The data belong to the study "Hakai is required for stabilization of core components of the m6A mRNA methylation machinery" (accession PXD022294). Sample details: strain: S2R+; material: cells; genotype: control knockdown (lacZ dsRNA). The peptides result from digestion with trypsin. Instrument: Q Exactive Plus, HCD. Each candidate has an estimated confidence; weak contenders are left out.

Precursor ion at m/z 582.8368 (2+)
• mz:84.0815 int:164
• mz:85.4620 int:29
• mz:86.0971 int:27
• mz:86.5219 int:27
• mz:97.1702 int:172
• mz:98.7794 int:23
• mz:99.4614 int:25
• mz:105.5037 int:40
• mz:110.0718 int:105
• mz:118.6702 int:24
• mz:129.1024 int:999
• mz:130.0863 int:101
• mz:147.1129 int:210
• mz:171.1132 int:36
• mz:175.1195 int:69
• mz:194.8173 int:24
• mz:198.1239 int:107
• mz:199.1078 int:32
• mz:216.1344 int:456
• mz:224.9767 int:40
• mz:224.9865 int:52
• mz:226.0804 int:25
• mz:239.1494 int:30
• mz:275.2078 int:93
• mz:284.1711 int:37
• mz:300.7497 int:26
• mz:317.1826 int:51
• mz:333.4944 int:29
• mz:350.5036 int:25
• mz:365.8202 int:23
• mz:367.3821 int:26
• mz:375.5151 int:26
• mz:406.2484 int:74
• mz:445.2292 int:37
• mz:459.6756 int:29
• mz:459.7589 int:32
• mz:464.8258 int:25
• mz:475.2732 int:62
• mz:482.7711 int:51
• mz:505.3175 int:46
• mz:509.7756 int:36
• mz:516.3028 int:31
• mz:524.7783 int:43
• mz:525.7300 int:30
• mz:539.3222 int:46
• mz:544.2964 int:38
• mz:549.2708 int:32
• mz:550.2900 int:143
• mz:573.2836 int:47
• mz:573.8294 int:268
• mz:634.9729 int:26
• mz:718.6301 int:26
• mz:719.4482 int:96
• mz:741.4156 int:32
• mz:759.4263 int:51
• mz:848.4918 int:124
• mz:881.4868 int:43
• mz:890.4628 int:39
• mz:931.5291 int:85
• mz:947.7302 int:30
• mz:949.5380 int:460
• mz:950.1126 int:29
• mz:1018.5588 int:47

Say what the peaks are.
147.1129	y1
275.2078	y2
406.2484	y3
505.3175	y4
719.4482	y6
848.4918	y7
949.5380	y8
475.2732	y8 2+
539.3222	y9 2+
216.1344	b2
317.1826	b3
759.4263	b7
890.4628	b8
1018.5588	b9
129.1024	y1-H2O
130.0863	y1-NH3
931.5291	y8-H2O
198.1239	b2-H2O
199.1078	b2-NH3
741.4156	b7-H2O
573.8294	p-H2O 2+
445.2292	TETL internal
84.0815	K-NH3 immonium
86.0971	L/I immonium

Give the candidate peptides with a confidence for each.
SKTETLVMKK
Confidence in the match: 99%
Close rivals: nothing close

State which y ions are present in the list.
y1, y2, y3, y4, y6, y7, y8 and y9.

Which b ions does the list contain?
b2, b3, b7, b8 and b9.